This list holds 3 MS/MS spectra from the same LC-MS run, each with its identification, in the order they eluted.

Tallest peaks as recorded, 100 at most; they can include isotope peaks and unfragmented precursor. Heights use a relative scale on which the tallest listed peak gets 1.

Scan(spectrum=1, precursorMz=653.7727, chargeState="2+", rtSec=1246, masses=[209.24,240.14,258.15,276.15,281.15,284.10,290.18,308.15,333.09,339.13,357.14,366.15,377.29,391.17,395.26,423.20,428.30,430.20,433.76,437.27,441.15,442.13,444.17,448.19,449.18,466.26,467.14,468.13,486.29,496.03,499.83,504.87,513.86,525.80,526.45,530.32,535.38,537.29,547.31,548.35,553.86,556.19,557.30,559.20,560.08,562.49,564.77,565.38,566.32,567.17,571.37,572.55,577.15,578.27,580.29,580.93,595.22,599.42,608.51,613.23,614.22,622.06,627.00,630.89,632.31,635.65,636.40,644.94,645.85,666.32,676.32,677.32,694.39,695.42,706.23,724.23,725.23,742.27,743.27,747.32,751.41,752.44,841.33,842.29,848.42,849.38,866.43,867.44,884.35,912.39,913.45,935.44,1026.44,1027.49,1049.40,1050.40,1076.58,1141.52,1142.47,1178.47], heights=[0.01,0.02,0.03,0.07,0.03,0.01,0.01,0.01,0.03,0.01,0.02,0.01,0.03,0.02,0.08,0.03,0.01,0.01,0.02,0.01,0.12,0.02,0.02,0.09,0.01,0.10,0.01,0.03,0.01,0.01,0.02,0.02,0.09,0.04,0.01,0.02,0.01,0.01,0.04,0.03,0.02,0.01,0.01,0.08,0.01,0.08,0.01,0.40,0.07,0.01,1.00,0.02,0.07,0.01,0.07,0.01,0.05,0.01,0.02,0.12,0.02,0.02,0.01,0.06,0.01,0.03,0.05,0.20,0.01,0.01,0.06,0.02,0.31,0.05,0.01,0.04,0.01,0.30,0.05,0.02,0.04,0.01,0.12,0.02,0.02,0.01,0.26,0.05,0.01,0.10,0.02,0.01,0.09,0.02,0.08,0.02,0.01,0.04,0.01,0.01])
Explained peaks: 571.37: b10^2 | 565.38: b5 | 694.39: b6 | 742.27: y6 | 866.43: b8 | 644.94: precursor-H2O^2 | 841.33: y7 | 441.15: y3 | 613.23: y5 | 466.26: b4 | 912.39: y8 | 513.86: b9^2 | 448.19: b4-H2O | 1026.44: b9 | 1049.40: y9 | 395.26: b3 | 566.32: b5 isotope | 676.32: b6-H2O | 743.27: y6 isotope | 867.44: b8 isotope | 695.42: b6 isotope | 595.22: y5-H2O | 751.41: b7 | 547.31: b5-H2O | 1141.52: b10 | 724.23: y6-H2O | 377.29: b3-H2O | 258.15: b2 | 281.15: y2 | 423.20: y3-H2O | 1027.49: b9 isotope | 442.13: y3 isotope | 842.29: y7 isotope | 614.22: y5 isotope | 1050.40: y9 isotope | 913.45: y8 isotope | 1142.47: b10 isotope | 467.14: b4 isotope | 752.44: b7 isotope | 725.23: y6-H2O isotope
Suggested sequence: KEHAVEGDC(+57.02)DF
Probability: 0.99
Other possibilities: none in contention
Mass error: +1.0 ppm; Share of listed intensity explained: 77%; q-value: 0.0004

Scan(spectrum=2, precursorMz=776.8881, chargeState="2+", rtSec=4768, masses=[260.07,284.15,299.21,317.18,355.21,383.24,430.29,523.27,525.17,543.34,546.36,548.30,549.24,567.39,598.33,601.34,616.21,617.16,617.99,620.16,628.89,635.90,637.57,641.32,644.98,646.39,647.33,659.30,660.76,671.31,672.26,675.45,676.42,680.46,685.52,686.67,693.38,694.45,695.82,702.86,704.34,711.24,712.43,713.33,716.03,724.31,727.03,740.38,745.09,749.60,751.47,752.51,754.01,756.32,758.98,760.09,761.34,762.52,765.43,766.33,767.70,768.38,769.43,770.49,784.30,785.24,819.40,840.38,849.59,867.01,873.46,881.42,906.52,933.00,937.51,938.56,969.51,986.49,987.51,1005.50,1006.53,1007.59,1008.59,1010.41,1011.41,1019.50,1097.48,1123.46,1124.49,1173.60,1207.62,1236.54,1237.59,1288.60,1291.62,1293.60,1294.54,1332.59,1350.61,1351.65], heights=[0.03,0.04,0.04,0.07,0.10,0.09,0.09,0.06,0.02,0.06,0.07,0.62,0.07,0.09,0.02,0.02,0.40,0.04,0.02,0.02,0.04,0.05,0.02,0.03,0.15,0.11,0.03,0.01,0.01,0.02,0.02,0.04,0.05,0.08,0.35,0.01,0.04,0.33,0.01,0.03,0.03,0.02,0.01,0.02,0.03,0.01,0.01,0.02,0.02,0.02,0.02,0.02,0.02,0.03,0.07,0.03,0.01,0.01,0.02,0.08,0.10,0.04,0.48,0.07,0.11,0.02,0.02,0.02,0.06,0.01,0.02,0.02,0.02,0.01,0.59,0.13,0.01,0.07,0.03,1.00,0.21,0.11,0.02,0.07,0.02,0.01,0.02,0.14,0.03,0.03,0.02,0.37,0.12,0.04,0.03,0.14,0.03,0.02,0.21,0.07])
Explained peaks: 1005.50: b9 | 548.30: y5 | 694.45: b13^2 | 1006.53: b9 isotope | 644.98: b12^2 | 767.70: precursor-H2O^2 | 430.29: b4-NH3 | 549.24: y5 isotope | 1288.60: b12 | 1173.60: b11 | 906.52: b8 | 1207.62: y11
Suggested sequence: MTITSERSVPADVF
Probability: 0.99
Other possibilities: none in contention
Mass error: +0.9 ppm; Share of listed intensity explained: 32%; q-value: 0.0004

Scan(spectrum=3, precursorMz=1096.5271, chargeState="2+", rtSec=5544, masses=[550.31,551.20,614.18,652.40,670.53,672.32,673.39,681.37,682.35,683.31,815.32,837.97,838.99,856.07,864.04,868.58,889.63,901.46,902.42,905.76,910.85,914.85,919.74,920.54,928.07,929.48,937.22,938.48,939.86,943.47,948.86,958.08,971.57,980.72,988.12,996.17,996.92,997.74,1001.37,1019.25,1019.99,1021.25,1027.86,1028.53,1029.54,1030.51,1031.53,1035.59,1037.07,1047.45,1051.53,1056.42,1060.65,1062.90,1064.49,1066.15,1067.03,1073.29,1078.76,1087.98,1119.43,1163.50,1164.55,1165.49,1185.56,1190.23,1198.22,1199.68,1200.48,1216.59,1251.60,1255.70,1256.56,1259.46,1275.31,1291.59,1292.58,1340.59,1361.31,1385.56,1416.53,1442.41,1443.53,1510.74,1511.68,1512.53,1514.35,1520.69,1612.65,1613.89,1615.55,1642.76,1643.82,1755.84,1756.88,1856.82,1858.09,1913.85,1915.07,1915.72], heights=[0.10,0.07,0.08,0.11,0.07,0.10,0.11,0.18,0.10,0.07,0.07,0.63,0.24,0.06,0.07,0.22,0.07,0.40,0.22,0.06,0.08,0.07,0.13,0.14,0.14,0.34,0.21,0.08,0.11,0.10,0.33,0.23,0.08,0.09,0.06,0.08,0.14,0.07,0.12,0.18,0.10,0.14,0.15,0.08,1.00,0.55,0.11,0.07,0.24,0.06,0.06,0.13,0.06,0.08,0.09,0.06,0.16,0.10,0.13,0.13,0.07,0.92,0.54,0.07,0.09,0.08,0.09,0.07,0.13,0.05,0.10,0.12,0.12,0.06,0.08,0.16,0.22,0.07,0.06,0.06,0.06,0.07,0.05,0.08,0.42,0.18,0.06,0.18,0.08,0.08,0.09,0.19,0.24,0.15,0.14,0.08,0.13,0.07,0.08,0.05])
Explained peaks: 1029.54: b8 | 1163.50: y11 | 1030.51: b8 isotope | 1164.55: y11 isotope | 1511.68: b13-H2O | 901.46: b7 | 1643.82: b14 isotope | 902.42: b7 isotope | 1642.76: b14 | 1512.53: b13-H2O isotope | 1520.69: y14 | 1291.59: y12 | 1755.84: b15 | 1756.88: b15 isotope | 1255.70: b10 | 672.32: b5 | 550.31: y5 | 1856.82: b16 | 1913.85: b17
Suggested sequence: TVRWETQQPEC(+57.02)GGILTGPY
Probability: 0.99
Other possibilities: none in contention
Mass error: +1.3 ppm; Share of listed intensity explained: 38%; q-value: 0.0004

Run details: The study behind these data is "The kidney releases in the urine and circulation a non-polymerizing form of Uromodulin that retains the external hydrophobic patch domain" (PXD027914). Source species: Homo sapiens. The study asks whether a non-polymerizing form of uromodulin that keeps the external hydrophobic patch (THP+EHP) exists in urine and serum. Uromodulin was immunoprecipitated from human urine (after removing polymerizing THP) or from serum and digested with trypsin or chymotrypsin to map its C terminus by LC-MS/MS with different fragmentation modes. Experimental condition: method: Orbitrap Fusion Lumos, chymotrypsin digest, CID. The proteins underwent chymotrypsin digestion. Fragmented by CID. Low-resolution MS/MS; allow 0.5 m/z on fragment masses.